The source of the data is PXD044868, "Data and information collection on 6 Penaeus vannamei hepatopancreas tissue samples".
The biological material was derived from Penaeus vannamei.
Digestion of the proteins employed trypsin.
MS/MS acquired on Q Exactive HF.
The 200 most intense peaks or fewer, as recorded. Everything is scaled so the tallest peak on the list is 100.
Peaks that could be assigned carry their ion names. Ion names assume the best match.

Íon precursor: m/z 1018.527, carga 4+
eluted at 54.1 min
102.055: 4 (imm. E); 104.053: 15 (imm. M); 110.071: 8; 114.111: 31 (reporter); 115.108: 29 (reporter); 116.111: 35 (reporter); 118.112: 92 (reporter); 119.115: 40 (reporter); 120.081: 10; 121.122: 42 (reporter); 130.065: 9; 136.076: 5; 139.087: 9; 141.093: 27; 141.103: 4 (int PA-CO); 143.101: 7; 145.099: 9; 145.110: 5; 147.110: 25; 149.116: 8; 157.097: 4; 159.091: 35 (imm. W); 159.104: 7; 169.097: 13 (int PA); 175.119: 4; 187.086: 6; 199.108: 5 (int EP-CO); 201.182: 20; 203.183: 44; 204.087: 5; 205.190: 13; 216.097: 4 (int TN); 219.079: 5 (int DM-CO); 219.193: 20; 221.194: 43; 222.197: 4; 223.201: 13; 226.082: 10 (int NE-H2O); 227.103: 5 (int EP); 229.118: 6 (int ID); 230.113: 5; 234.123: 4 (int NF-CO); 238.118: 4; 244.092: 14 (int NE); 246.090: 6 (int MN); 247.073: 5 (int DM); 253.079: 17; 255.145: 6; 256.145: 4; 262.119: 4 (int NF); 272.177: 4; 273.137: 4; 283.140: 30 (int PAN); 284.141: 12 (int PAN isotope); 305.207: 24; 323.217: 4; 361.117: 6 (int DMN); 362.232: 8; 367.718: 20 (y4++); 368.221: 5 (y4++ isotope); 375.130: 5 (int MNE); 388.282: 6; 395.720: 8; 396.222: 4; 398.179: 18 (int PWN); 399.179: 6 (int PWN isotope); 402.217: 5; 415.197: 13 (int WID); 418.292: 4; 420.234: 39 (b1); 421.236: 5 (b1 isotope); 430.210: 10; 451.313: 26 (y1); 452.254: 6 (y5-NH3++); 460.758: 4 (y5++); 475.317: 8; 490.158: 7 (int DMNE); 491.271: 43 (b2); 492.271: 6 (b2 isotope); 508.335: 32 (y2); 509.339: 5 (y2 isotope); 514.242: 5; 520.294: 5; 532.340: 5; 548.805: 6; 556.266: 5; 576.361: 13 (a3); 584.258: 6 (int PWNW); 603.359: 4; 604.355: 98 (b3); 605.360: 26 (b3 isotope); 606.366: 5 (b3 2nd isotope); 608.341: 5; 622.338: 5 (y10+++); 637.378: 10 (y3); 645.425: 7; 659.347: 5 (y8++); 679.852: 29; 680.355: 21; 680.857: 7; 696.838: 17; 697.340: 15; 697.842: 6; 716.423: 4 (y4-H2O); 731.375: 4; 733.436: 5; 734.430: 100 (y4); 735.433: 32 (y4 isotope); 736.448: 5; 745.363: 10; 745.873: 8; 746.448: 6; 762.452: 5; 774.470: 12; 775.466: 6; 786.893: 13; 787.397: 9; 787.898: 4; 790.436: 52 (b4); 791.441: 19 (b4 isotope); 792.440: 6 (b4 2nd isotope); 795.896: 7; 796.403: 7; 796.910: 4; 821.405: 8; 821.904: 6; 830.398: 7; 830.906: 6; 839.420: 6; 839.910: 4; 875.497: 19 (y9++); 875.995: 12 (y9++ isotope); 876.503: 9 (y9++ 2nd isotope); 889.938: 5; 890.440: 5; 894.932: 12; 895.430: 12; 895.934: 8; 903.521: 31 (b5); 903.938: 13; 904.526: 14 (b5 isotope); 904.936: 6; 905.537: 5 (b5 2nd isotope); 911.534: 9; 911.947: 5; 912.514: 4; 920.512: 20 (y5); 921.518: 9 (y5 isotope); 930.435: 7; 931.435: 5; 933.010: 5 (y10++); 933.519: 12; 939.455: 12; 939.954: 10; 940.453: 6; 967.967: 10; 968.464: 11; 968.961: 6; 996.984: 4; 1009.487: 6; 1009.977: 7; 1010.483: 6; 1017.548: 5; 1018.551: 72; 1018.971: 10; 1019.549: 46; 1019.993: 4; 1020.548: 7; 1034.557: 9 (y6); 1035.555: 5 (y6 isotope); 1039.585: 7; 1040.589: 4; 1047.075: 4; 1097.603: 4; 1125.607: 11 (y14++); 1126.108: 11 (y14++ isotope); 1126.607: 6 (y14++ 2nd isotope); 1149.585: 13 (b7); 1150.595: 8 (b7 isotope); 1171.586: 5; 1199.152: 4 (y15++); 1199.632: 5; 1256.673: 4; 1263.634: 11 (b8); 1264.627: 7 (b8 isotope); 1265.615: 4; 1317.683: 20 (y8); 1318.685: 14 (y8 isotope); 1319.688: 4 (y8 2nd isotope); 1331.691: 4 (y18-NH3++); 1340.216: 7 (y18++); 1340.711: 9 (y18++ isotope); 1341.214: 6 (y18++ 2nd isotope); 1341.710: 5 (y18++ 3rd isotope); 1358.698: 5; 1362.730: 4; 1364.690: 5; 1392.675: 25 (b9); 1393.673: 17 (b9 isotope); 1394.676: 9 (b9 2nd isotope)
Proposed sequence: (itraq8)-DAIWIDMNEPANFGTNLDK(itraq8)PWNWPEGK(itraq8)
Probability correct: 0.99
Also possible: none in contention
Calculated monoisotopic mass: 4070.0765 Da
Matched intensity: 57%
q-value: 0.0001
Protein's organism: Penaeus vannamei
Peptide ends: one end was not made by the enzyme
Order not fixed by the main ion series: D6-M7, P10-N12, G14-L17, P20-W21